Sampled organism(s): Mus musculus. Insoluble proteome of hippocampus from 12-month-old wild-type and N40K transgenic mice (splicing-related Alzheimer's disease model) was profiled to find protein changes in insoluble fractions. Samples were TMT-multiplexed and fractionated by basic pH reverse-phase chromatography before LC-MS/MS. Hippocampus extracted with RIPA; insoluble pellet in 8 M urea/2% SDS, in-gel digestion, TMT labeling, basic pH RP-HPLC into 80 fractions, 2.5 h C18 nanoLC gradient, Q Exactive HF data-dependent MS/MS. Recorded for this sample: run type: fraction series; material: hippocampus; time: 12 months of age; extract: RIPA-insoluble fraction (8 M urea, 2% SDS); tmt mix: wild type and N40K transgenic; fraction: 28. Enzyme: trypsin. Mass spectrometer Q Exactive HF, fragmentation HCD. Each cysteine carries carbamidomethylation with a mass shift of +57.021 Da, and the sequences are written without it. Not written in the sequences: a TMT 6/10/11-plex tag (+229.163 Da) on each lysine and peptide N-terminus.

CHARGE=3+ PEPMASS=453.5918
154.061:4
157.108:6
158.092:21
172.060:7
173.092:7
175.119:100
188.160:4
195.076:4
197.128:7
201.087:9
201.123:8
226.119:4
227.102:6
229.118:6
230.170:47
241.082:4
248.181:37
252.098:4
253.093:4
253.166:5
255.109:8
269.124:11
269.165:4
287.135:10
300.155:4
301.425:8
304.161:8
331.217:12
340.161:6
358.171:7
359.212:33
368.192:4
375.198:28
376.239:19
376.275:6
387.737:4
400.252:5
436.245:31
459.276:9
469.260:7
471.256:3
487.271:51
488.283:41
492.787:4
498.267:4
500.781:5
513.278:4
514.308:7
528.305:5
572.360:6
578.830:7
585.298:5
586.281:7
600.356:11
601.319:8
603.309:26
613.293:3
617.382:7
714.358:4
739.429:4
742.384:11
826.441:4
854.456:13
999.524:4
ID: EQIRDLAER, probability 99%
Calculated monoisotopic mass: 1357.7517 Da
Precursor mass error: +1.4 ppm
Bond coverage: 8 of 8
Protein: TSC22 domain family protein 4 (Tsc22d4, Q9EQN3)
Position in protein: 338-346
Observed mass: 1357.754 Da
Assignments:
  157.11 y1-H2O
  158.09 y1-NH3
  173.09 internal-AE-CO
  175.12 y1
  201.09 internal-AE
  201.12 internal-DL-CO
  229.12 internal-DL
  230.17 cleaved tag
  287.14 y2-NH3
  300.16 internal-DLA
  304.16 y2
  331.22 a1
  358.17 y3-NH3
  359.21 b1
  375.20 y3
  436.25 b5++
  459.28 a2
  469.26 b2-H2O
  471.26 y4-NH3
  487.27 b2
  488.28 y4
  492.79 b6++
  500.78 y8++
  513.28 internal-QIRD
  528.31 b7++
  572.36 a3
  585.30 y5-H2O
  586.28 y5-NH3
  600.36 b3
  603.31 y5
  739.43 b4-NH3
  742.38 y6-NH3
  854.46 b5-NH3